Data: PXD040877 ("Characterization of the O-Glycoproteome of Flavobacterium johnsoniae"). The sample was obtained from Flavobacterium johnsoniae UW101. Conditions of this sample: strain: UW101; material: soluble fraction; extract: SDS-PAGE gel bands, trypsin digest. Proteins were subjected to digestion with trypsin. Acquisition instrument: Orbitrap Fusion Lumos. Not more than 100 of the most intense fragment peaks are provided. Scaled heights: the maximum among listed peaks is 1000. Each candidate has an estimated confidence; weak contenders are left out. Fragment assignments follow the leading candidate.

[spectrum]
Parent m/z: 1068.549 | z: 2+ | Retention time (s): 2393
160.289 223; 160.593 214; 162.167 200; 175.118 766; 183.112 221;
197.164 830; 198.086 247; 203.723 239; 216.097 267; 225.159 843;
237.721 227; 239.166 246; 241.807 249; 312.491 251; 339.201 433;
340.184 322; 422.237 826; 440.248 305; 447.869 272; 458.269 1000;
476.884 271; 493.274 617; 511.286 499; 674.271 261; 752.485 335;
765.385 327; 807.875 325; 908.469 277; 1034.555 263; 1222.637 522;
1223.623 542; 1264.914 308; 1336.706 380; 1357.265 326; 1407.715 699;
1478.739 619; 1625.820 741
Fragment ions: 175.118 [y1 +R], 765.385 [y6], 1034.555 [y9 +GLV], 1222.637 [y11 +ST], 1407.715 [y13 +GQ], 1478.739 [y14 +A], 1625.820 [y15 +F], 225.159 [b2 +[+26.0157]-VV], 339.201 [b3 +N], 440.248 [b4 +T], 511.286 [b5 +A], 422.237 [b4-18], 493.274 [b5-18], 197.164 [a2], 198.086 [NT-18 internal], 216.097 [NT internal]
Candidate: [+26.0157]-VVNTAFAGQSTGLVFEGEKR, fairly confident, 90%
Modified residues: an acetaldehyde adduct on the N-terminus | Theoretical neutral mass: 2135.1011 Da | Protein match: Heavy metal efflux pump, CzcA family (Fjoh_4462, A5FBE9) | Location: 752-771 | Precursor neutral mass: 2135.083 Da | Order taken from the database: V1-V2, G8-Q9, S10-T11, G12-V14, F15-K19